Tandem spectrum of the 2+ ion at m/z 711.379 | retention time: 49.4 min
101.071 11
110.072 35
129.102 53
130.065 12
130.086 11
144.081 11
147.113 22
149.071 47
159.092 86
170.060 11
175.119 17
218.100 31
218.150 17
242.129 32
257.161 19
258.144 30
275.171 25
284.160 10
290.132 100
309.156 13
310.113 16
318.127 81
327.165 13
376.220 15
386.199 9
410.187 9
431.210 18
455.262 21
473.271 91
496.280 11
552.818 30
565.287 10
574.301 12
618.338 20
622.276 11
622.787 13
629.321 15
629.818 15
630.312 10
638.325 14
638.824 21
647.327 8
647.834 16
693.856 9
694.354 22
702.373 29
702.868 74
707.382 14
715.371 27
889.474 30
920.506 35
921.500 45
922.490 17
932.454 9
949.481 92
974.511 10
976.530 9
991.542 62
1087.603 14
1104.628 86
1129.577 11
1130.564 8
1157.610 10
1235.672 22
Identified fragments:
mz,ion
147.113,y1
275.171,y2
376.220,y3
473.271,y4
707.382,y6
920.506,y8
991.542,y9
496.280,y9++
1104.628,y10
552.818,y10++
1235.672,y11
618.338,y11++
318.127,b2
431.210,b3
715.371,b6
949.481,b8
638.325,b11++
129.102,y1-H2O
130.086,y1-NH3
257.161,y2-H2O
258.144,y2-NH3
455.262,y4-H2O
974.511,y9-NH3
1087.603,y10-NH3
932.454,b8-NH3
1129.577,b10-H2O
1130.564,b10-NH3
565.287,b10-H2O++
629.321,b11-H2O++
290.132,a2
702.373,prec-H2O++
702.868,prec-NH3++
309.156,internal-PTQ-H2O
327.165,internal-PTQ
101.071,imm Q
110.072,imm H
159.092,imm W
629.818,b11-H2O++ M+1
638.824,b11++ M+1
Proposed peptide: WMLAGRPHPTQK [confident]
Mods: none
Molecular formula: C64H100N20O15S
Theoretical neutral mass: 1420.7398 Da
Share of listed intensity explained: 75%
Backbone bonds with an ion: 9 of 11
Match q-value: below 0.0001
Precursor neutral mass: 1420.743 Da
Stretches of unproven order: G5-R6, P7-H8

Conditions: The study's record names Homo sapiens and Mus musculus. The digestion used trypsin. Data were collected on Q Exactive.